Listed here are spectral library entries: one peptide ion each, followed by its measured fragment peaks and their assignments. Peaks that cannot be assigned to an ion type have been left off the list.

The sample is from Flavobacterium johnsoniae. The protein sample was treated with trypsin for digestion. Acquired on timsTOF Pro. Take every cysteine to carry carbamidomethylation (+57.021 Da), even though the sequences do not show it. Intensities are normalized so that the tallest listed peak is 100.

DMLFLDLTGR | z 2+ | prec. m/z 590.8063
1) 934.537  34 <y8>
2) 821.451  100 <y7>
3) 674.383  93 <y6>
4) 657.370  1 <y6-NH3>
5) 620.314  2 <b5>
6) 561.297  52 <y5>
7) 544.282  2 <y5-NH3>
8) 507.228  5 <b4>
9) 489.270  5 <int(LFLD)>
10) 467.777  1 <y8(2+)>
11) 446.270  18 <y4>
12) 411.227  2 <y7(2+)>
13) 376.186  2 <int(FLD)>
14) 360.157  26 <b3>
15) 342.204  1 <int(LDL)>
16) 342.148  2 <b3-H2O>
17) 333.186  9 <y3>
18) 261.159  3 <int(LF)>
19) 247.073  11 <b2>
20) 233.164  3 <int(LF-CO)>
21) 219.078  14 <a2>
P(correct): 99%

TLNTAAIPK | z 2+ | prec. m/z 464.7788
1) 714.416  100 <y7>
2) 696.400  4 <y7-H2O>
3) 600.375  16 <y6>
4) 555.270  4 <b6-NH3>
5) 499.322  9 <y5>
6) 430.223  9 <b4>
7) 428.284  6 <y4>
8) 358.172  36 <int(NTAA)>
9) 357.250  7 <y3>
10) 329.176  5 <b3>
11) 244.164  8 <y2>
12) 244.130  7 <int(TAA)>
13) 227.137  6 <y2-NH3>
P(correct): 99%